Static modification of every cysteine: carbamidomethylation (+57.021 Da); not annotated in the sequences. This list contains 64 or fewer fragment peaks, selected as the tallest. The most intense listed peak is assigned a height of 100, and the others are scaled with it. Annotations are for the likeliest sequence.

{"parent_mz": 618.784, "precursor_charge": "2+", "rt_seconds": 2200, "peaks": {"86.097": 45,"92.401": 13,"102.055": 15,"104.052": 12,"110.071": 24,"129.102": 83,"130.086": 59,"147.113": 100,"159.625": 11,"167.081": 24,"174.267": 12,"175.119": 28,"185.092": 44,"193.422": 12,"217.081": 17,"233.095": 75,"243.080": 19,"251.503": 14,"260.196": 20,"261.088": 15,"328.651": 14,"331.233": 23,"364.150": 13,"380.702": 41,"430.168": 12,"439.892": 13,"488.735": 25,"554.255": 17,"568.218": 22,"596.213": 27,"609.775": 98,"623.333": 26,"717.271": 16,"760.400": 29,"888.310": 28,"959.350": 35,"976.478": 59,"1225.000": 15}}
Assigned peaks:
y1 +K: 147.113
y2 +L: 260.196
y3 +A: 331.233
y5 +YE: 623.333
y6 +H: 760.400
y6^2: 380.702
y8 +SE: 976.478
y8^2: 488.735
y9^2 +M: 554.255
b2 +EM: 261.088
y1-18: 129.102
y1-17: 130.086
b2-18: 243.080
b5-18: 596.213
b7-18: 888.310
b8-18: 959.350
a1: 102.055
a2: 233.095
precursor-18^2: 609.775
internal-SE: 217.081
internal-YEA: 364.150
internal-EHY: 430.168
Imm-L/I: 86.097
Imm-M: 104.052
Imm-H: 110.071
Candidate sequences: {"EMSEHYEALK": "99%"}
Modifications: none; Calculated monoisotopic mass: 1235.5492 Da; Backbone bonds with an ion: 7 of 9; Species: Bacillus atrophaeus; Neutral mass: 1235.553 Da; Order not shown by the fragments: S3-E4, Y6-E7

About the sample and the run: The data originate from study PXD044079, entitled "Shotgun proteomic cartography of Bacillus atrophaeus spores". The sample material stems from Bacillus atrophaeus ATCC 9372. Sample conditions: strain: ATCC 9372; material: spores; extract: SDS-PAGE single band, trypsin digest. Proteins were digested with trypsin. MS used: Q Exactive HF.